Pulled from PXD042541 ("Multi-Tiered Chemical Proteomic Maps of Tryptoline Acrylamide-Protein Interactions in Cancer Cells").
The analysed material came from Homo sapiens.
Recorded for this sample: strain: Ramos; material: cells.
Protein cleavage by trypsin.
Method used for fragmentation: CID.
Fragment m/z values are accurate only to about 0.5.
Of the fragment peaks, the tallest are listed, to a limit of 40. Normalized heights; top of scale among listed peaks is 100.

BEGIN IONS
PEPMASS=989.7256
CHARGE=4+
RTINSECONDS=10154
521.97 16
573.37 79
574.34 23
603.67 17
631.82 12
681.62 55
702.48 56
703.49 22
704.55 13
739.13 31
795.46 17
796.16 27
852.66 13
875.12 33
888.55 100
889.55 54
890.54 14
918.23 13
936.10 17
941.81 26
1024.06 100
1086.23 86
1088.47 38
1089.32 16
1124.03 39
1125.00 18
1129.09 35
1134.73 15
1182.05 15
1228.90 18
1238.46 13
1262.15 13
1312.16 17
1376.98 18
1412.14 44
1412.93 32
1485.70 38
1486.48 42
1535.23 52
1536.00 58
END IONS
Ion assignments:
ion	m/z
y5	573.37
y6 +E	702.48
y7 +W	888.55
y9 +FV	1134.73
b7^2	521.97
b9^2 +YG	631.82
b10^2 +V	681.62
b11^2 +D	739.13
b12^2 +I	795.46
b13^2 +N	852.66
b17^2	1088.47
b18^2 +A	1124.03
b20^2 +DN	1238.46
b23^2 +FEA	1412.14
b8^2 or y10^2	603.67
y5 13C	574.34
y6 13C	703.49
y7 13C	889.55
Hits:
1. [TMTpro]-HAQGGTWYGVDINNEDIADNFEAFVWEPAMVR	0.90
PTMs: a TMTpro tag on the N-terminus | Elemental formula: C172[13C]7H256N44[15N]2O54S | Theoretical neutral mass: 3954.8596 Da | Mass error: +3.5 ppm | Intensity explained: 48% | Bond coverage: 13 of 31 | Taxon: Homo sapiens | Observed mass: 3954.873 Da